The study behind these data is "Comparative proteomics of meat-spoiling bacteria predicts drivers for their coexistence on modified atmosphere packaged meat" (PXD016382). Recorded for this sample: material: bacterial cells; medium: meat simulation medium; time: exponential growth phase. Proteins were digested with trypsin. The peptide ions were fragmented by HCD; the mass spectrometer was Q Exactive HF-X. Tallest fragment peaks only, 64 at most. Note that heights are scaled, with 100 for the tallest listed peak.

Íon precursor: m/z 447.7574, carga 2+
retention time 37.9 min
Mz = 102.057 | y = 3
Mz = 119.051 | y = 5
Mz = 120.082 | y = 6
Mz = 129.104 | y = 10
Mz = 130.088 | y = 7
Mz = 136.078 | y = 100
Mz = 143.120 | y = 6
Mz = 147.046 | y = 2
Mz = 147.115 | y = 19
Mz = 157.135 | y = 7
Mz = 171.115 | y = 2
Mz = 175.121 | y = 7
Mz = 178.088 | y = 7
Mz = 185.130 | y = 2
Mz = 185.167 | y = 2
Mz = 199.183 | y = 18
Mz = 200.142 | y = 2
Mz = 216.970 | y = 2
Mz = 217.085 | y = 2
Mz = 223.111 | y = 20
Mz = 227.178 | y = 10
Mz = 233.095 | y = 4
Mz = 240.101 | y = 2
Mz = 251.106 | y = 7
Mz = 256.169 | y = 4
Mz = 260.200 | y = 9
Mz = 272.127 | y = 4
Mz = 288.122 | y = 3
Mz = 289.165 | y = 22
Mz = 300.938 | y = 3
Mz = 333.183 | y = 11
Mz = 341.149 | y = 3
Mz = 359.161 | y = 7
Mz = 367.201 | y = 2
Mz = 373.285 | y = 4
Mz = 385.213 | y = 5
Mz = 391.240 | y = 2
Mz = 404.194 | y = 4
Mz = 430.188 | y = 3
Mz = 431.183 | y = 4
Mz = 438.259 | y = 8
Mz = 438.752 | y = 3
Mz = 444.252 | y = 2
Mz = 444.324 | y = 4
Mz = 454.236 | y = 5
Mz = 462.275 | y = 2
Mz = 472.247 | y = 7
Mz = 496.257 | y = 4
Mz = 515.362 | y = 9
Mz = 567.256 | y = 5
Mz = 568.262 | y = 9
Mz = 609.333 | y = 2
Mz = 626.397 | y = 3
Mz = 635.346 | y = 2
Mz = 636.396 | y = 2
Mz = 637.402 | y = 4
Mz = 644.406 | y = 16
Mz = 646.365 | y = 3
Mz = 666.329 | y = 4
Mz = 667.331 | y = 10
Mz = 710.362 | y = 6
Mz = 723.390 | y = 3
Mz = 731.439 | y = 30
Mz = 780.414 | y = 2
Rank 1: YSEAALIK [secure]
Precursor mass error: +16.1 ppm; Matched intensity: 64%; Precursor neutral mass: 893.500 Da
Explained peaks: 147.115 = y1, 260.200 = y2, 373.285 = y3, 444.324 = y4, 515.362 = y5, 644.406 = y6, 731.439 = y7, 251.106 = b2, 129.104 = y1-H2O, 130.088 = y1-NH3, 626.397 = y6-H2O, 233.095 = b2-H2O, 223.111 = a2, 438.752 = p-H2O 2+, 157.135 = internal AL-CO, 185.130 = internal AL, 199.183 = internal LI-CO, 217.085 = internal SE, 227.178 = internal LI, 256.169 = internal AAL, 272.127 = internal EAA, 288.122 = internal SEA, 359.161 = internal SEAA, 385.213 = internal EAAL, 102.057 = Imm-E, 136.078 = Imm-Y